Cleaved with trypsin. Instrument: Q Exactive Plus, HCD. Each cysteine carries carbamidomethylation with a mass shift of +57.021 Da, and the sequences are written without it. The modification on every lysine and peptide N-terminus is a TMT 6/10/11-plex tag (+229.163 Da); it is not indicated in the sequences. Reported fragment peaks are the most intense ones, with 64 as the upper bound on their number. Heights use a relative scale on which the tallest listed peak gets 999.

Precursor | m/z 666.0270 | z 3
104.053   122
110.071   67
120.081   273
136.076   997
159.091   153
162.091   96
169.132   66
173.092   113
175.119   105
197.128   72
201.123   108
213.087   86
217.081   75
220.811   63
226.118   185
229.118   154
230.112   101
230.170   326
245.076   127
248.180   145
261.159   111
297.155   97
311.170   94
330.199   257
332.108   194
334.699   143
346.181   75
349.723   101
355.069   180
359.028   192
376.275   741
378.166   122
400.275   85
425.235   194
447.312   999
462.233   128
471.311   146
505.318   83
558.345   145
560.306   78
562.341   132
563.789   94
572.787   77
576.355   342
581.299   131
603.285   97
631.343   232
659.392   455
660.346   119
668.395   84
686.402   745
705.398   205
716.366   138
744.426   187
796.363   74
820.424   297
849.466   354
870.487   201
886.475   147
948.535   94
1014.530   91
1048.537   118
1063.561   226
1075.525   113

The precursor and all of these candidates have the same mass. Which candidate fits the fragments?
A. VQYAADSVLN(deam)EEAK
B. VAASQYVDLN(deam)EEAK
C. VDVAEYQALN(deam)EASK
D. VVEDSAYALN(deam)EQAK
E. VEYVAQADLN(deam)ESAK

B, VAASQYVDLN(deam)EEAK. Matched b and y ions: 7 for A, 13 for B, 1 for C, 2 for D and 2 for E.

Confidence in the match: 0.99
Assigned peaks:
- 136.076: Y immonium
- 201.123: int(DL-CO)
- 217.081: int(N(deam)E-CO)
- 229.118: int(DL)
- 230.112: int(AAS)
- 230.170: whole tag
- 245.076: int(N(deam)E)
- 376.275: y1
- 378.166: int(YVD)
- 400.275: b2
- 447.312: y2
- 471.311: b3
- 558.345: b4
- 576.355: y3
- 660.346: precursor-NH3^3+
- 668.395: b5-H2O
- 686.402: b5
- 705.398: y4
- 820.424: y5
- 849.466: b6
- 948.535: b7
- 1048.537: y7
- 1063.561: b8